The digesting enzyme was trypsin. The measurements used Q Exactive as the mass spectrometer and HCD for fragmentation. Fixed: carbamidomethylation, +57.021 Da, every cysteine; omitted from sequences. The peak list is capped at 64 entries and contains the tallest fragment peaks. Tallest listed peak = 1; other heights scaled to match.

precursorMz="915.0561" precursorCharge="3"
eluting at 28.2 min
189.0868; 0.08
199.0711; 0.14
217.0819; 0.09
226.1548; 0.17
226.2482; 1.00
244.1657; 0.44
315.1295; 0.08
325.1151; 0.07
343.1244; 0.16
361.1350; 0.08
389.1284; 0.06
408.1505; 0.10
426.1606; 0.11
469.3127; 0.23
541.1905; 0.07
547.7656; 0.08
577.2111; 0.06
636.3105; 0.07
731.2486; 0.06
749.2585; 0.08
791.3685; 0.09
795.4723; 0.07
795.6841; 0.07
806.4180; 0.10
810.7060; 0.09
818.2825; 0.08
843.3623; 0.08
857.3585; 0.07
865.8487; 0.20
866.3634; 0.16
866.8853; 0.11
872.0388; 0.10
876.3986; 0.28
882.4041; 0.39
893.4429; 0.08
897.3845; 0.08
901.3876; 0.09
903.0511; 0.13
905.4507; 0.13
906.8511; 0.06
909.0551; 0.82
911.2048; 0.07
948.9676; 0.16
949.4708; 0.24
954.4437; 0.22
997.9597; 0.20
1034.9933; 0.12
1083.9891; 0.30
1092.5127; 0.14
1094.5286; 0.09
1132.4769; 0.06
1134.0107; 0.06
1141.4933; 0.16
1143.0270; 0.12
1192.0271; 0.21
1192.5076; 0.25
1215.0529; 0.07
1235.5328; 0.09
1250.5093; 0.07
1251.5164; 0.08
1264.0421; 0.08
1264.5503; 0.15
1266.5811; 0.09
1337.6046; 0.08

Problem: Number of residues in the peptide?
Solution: 27 residues in total.

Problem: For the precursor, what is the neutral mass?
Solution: 2742.146 Da, calculated as (m/z − 1.00728) × 3.

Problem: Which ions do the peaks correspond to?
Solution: parent-H2O 3+ at 909.0551 | y2 at 244.1657 | parent-H3PO4 3+ at 882.4041 | y21 2+ at 1083.9891 | y19-H3PO4 2+ iso1 at 949.4708 | y4 at 469.3127 | y18 2+ at 954.4437 | y23 2+ at 1192.0271 | y19 2+ at 997.9597 | y2-H2O at 226.1548 | b4-H2O at 343.1244 | y22 2+ at 1141.4933 | y19-H3PO4 2+ at 948.9676 | y25 2+ iso1 at 1264.5503 | b2-H2O at 199.0711 | y22-H3PO4 2+ at 1092.5127 | y18-H3PO4 2+ at 905.4507 | y21-H3PO4 2+ at 1034.9933 | y23-H3PO4 2+ at 1143.0270 | y7 at 806.4180 | y26 3+ at 872.0388 | y24 2+ at 1235.5328 | b2 at 217.0819 | y12 at 1266.5811 | y10 at 1094.5286 | b4 at 361.1350 | y25 2+ at 1264.0421 | a2 at 189.0868 | y10 2+ at 547.7656 | b8 at 749.2585 | b9-H2O at 818.2825 | y13 at 1337.6046 | y8 at 893.4429 | b25 2+ at 1250.5093 | y5 at 636.3105 | y8-H3PO4 at 795.4723 | y25-H3PO4 2+ at 1215.0529 | y22-H2O 2+ at 1132.4769 | b8-H2O at 731.2486 | internal TDGD at 389.1284 | b6 at 577.2111

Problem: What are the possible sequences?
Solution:
1. ESGSTDGDSPTEKDAGDSNSGLS[Phospho]PKPK (confidence 0.99)